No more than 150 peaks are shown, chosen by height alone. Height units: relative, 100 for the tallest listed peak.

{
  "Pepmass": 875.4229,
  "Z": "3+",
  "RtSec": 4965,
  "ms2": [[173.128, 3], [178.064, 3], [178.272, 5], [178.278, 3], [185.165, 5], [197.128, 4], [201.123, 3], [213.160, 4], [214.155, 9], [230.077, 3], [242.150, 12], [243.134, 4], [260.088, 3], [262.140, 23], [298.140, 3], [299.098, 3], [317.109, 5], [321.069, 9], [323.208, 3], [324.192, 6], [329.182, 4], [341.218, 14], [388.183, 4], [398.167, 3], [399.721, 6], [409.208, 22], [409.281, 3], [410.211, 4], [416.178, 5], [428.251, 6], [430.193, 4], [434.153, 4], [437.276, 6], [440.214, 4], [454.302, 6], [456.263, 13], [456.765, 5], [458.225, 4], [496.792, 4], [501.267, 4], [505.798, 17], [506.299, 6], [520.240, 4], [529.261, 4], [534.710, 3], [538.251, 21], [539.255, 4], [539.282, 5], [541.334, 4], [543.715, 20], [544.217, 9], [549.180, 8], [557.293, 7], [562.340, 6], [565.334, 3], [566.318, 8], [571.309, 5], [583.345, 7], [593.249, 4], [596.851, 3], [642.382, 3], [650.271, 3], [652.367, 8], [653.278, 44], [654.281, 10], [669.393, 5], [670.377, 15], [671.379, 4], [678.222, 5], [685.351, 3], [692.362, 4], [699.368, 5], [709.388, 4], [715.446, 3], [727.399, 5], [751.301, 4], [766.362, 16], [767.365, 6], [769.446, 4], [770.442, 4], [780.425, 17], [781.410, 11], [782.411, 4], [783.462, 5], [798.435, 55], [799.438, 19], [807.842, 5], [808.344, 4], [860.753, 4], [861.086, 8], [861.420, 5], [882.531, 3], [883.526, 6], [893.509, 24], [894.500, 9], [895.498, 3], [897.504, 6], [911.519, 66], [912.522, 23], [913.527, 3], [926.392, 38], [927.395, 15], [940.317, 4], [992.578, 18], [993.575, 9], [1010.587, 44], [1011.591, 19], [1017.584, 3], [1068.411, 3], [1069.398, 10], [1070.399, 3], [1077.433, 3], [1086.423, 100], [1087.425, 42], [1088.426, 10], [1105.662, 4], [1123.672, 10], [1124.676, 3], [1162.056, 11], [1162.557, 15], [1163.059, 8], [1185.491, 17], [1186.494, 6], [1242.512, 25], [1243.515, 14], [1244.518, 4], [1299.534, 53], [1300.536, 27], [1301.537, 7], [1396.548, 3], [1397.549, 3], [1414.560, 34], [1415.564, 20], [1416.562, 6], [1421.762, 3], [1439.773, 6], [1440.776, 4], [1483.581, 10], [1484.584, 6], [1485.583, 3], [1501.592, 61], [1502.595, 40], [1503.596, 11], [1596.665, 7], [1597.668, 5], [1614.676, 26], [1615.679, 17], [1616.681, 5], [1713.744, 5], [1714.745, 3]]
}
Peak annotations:
- y2, 262.140
- y3, 409.208
- y4, 538.251
- y5, 653.278
- y6, 766.362
- y7, 926.392
- y8, 1086.423
- y8^2, 543.715
- y9, 1185.491
- y9^2, 593.249
- y10, 1242.512
- y11, 1299.534
- y11^2, 650.271
- y12, 1414.560
- y13, 1501.592
- y13^2, 751.301
- y14, 1614.676
- y14^2, 807.842
- y15, 1713.744
- b2, 242.150
- b3, 341.218
- b4, 454.302
- b5, 583.345
- b6, 670.377
- b7, 727.399
- b8, 798.435
- b9, 911.519
- b10, 1010.587
- b11, 1123.672
- b15, 1439.773
- y4-18, 520.240
- y8-18, 1068.411
- y8-17, 1069.398
- y8-18^2, 534.710
- y12-18, 1396.548
- y13-18, 1483.581
- y14-18, 1596.665
- b3-18, 323.208
- b3-17, 324.192
- b4-17, 437.276
- b5-18, 565.334
- b5-17, 566.318
- b6-18, 652.367
- b7-18, 709.388
- b8-18, 780.425
- b8-17, 781.410
- b9-18, 893.509
- b9-17, 894.500
- b10-18, 992.578
- b11-18, 1105.662
- b15-18, 1421.762
- a2, 214.155
- a6, 642.382
- a8, 770.442
- a9, 883.526
- int LS-28, 173.128
- int LV-28, 185.165
- int LS, 201.123
- int LV, 213.160
- int DGG, 230.077
- int LE, 243.134
- int SDG, 260.088
- int SDGG, 317.109
- int C[Carbamidomethyl]C[Carbamidomethyl], 321.069
- int SGAL, 329.182
- int C[Carbamidomethyl]C[Carbamidomethyl]I, 434.153
- int C[Carbamidomethyl]C[Carbamidomethyl]ID, 549.180
- y3 isotope, 410.211
- y4 isotope, 539.255
- y8^2 isotope, 544.217
- y5 isotope, 654.281
- b6 isotope, 671.379
- y6 isotope, 767.365
- b8-17 isotope, 782.411
- b8 isotope, 799.438
- y14^2 isotope, 808.344
- b9-17 isotope, 895.498
- b9 isotope, 912.522
- b9 2nd isotope, 913.527
- y7 isotope, 927.395
- b10-18 isotope, 993.575
- b10 isotope, 1011.591
- y8-17 isotope, 1070.399
- y8 isotope, 1087.425
- y8 2nd isotope, 1088.426
- b11 isotope, 1124.676
- y9 isotope, 1186.494
- y10 isotope, 1243.515
- y10 2nd isotope, 1244.518
- y11 isotope, 1300.536
- y11 2nd isotope, 1301.537
- y12-18 isotope, 1397.549
- y12 isotope, 1415.564
- y12 2nd isotope, 1416.562
- b15 isotope, 1440.776
- y13-18 isotope, 1484.584
- y13-18 2nd isotope, 1485.583
- y13 isotope, 1502.595
- y13 2nd isotope, 1503.596
- y14-18 isotope, 1597.668
- y14 isotope, 1615.679
- y14 2nd isotope, 1616.681
- y15 isotope, 1714.745
Possible sequences:
1) QLVLESGALVLSDGGVC[Carbamidomethyl]C[Carbamidomethyl]IDEFDK (confident, 99%)
Mods: carbamidomethylation on C17 and carbamidomethylation on C18
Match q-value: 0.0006
Protein's organism: Saccharomyces cerevisiae
Precursor neutral mass: 2623.247 Da

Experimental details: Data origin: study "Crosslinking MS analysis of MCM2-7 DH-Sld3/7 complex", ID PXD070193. The origin of the sample is Saccharomyces cerevisiae. The sample: run type: fraction series; material: purified MCM2-7 double hexamer-Sld3/Sld7 protein complex; treatment: BS3 crosslinking; dose: 5 mM BS3; extract: tryptic peptides, size exclusion enriched crosslinked peptides; fraction: SEC fraction 8. Protein cleavage by trypsin. The mass spectrometer was Orbitrap Fusion Lumos.